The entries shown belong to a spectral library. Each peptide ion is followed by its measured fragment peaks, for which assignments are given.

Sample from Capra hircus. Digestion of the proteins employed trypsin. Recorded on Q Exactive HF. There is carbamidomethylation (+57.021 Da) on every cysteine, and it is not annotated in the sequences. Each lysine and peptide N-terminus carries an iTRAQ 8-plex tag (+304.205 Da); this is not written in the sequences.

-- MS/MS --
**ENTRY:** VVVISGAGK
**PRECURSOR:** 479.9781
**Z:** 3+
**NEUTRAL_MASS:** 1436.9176
#m/z (Th),Height,assignment
101.071,0.073,internal-GA-CO
129.066,0.067,internal-GA
139.087,0.035,
141.092,0.064,
143.104,0.034,
145.061,0.108,internal-SG
145.100,0.061,
147.109,0.096,
149.117,0.035,
153.108,0.038,
185.166,0.034,
201.124,0.034,internal-IS
201.182,0.115,
203.184,0.131,
205.190,0.047,
216.099,0.029,
219.192,0.119,
221.195,0.090,
223.200,0.045,
227.409,0.029,
240.135,0.035,
252.178,0.026,
282.182,0.027,
290.153,0.026,
301.712,0.032,
305.209,0.126,intact tag
376.288,0.065,
403.281,0.040,
404.277,0.728,b1
451.312,0.121,y1
475.351,0.066,a2
502.345,0.060,
503.345,1.000,b2
508.336,0.349,y2
574.419,0.075,a3
579.370,0.068,y3
602.414,0.610,b3
636.392,0.108,y4
715.497,0.036,b4
723.426,0.155,y5
Reliability: 99%

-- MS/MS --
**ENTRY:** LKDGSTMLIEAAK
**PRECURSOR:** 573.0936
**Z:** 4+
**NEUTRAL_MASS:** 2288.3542
#m/z (Th),Height,assignment
102.055,0.400,imm. E
104.053,0.285,imm. M
110.071,0.468,
136.075,0.115,
141.091,0.148,
143.108,0.111,
145.101,0.196,
147.109,0.297,
153.108,0.187,
175.119,0.124,
201.182,0.449,
203.183,0.440,
205.190,0.178,
219.193,0.447,
221.194,0.307,
223.201,0.178,
305.209,0.246,intact tag
323.220,0.142,
388.747,0.195,
402.746,0.474,
418.294,0.185,b1
425.799,0.186,b2(2+)
445.291,0.224,
451.314,0.866,y1
459.288,0.367,
483.311,0.545,b3(2+)
511.824,0.179,b4(2+)
522.351,0.450,y2
546.331,0.200,b5-H2O(2+)
555.337,0.292,b5(2+)
583.852,0.267,
591.865,0.185,
593.388,0.274,y3
596.857,0.854,b6-H2O(2+)
605.862,1.000,b6(2+)
657.385,0.370,
662.378,0.267,b7-H2O(2+)
671.382,0.893,b7(2+)
722.428,0.205,y4
727.923,0.464,b8(2+)
Reliability: 99%

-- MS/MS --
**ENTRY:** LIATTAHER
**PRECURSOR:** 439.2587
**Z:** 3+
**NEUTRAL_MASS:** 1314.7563
#m/z (Th),Height,assignment
110.071,0.397,imm. H
112.087,0.048,imm. R-NH3
127.086,0.061,
141.092,0.081,
141.104,0.059,
143.103,0.047,
145.100,0.168,
147.109,0.197,
153.108,0.943,
155.082,0.074,
159.104,0.061,
175.119,0.431,y1
183.149,0.064,
185.092,0.054,
201.183,0.048,
209.104,0.094,internal-AH
211.144,0.053,
221.114,0.111,y3(2+)
227.415,0.082,
235.120,0.063,
256.633,0.067,y4(2+)
267.109,0.075,internal-HE
304.162,0.090,y2
304.225,0.065,
305.208,0.223,
390.299,0.123,a1
418.293,1.000,b1
424.194,0.089,y3-NH3
441.221,0.148,y3
512.255,0.169,y4
517.799,0.064,
531.379,0.229,b2
574.841,0.060,
602.411,0.083,b3
613.307,0.225,y5
651.364,0.097,
697.329,0.051,y6-NH3
714.353,0.188,y6
767.388,0.046,y7-H2O
785.392,0.181,y7
Reliability: 99%